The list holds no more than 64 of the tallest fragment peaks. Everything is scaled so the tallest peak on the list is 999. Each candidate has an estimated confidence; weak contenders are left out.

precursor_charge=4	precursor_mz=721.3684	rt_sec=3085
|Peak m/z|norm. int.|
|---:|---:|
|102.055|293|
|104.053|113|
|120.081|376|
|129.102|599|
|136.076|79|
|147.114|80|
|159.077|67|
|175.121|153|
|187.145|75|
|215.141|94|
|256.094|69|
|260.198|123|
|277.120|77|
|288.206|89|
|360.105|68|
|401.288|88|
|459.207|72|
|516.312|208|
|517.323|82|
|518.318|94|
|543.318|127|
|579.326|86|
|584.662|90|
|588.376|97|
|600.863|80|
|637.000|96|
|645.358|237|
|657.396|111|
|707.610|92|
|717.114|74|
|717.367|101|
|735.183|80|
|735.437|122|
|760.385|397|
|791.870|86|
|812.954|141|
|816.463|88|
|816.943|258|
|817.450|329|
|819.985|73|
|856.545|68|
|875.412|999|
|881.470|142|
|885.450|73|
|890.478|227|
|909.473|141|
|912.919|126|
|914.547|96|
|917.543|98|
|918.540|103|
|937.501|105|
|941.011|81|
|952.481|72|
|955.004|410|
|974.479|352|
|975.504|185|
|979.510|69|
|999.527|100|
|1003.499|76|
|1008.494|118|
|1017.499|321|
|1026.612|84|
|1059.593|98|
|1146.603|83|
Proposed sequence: KSDLVKELLKEFSDFEVDDEDILR
Conf.: 90%
Molecular formula: C128H204N30O45; Monoisotopic mass: 2881.4597 Da; Explained intensity: 52%; Protein: Archaeal Rqc2 homolog aRqcH (rqcH, Q6LYG3); Protein positions: 645-668; Neutral mass: 2881.444 Da
Assignments: 102.055 immonium E; 120.081 immonium F; 175.121 y1; 277.120 EF internal; 288.206 y2; 360.105 DDE internal; 401.288 y3; 516.312 y4; 543.318 b5; 637.000 b16+++; 645.358 y5; 717.114 precursor-NH3++++; 717.367 precursor-NH3++++ isotope; 760.385 y6; 816.943 b14++; 817.450 b14++ isotope; 875.412 y7; 881.470 b15-H2O++; 890.478 b15++; 955.004 b16++; 974.479 y8; 1026.612 b9

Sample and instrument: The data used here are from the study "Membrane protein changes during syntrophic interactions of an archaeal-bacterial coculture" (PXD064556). The study's record names Nitratidesulfovibrio vulgaris str. Hildenborough and Methanococcus maripaludis S2. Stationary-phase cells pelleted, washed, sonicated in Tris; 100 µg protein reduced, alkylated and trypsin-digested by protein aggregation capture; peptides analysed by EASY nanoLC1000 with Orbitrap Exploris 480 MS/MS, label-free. The sample: treatment: monoculture; material: whole cells; medium: CCMA medium, anaerobic, 37 °C; time: stationary phase. Protein digestion was performed with trypsin. Instrument = Orbitrap Exploris 480; fragmentation = HCD.